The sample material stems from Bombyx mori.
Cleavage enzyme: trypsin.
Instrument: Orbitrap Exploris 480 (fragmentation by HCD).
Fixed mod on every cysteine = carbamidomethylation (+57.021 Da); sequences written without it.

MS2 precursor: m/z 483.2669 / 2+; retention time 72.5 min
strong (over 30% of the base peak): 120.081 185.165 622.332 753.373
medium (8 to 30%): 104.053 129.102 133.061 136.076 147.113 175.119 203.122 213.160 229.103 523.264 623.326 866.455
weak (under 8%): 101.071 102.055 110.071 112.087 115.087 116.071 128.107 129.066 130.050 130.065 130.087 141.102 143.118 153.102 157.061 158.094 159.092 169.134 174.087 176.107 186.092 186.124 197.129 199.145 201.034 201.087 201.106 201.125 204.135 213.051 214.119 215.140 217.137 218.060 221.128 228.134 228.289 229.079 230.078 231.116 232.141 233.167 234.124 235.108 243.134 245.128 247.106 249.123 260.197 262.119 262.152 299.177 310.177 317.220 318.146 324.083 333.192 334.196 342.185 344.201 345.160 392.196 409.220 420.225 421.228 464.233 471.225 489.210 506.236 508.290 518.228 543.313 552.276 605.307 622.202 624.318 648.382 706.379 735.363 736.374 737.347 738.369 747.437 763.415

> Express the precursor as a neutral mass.
Using (m/z − 1.00728) × 2, the mass is 964.519 Da.

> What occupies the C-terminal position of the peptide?
R, that is, arginine.

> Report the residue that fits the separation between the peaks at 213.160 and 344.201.
Observed 131.041, residue mass 131.040, matched to methionine (M).

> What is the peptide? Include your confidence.
VIMVNFSR
How sure: 0.99

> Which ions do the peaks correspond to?
- M immonium, 104.053
- R-NH3 immonium, 112.087
- F immonium, 120.081
- y1-NH3, 158.094
- y1, 175.119
- a2, 185.165
- int. VN-CO, 186.124
- int. MV-CO, 203.122
- b2, 213.160
- int. VN, 214.119
- int. MV, 231.116
- int. NF-CO, 234.124
- int. FS, 235.108
- y2-NH3, 245.128
- int. NF, 262.119
- y2, 262.152
- b3, 344.201
- int. MVN, 345.160
- y3-NH3, 392.196
- y3, 409.220
- y4-NH3, 506.236
- y4, 523.264
- y5-NH3, 605.307
- y5, 622.332
- y6-H2O, 735.363
- y6, 753.373
- y7, 866.455

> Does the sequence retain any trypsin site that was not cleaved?
None present.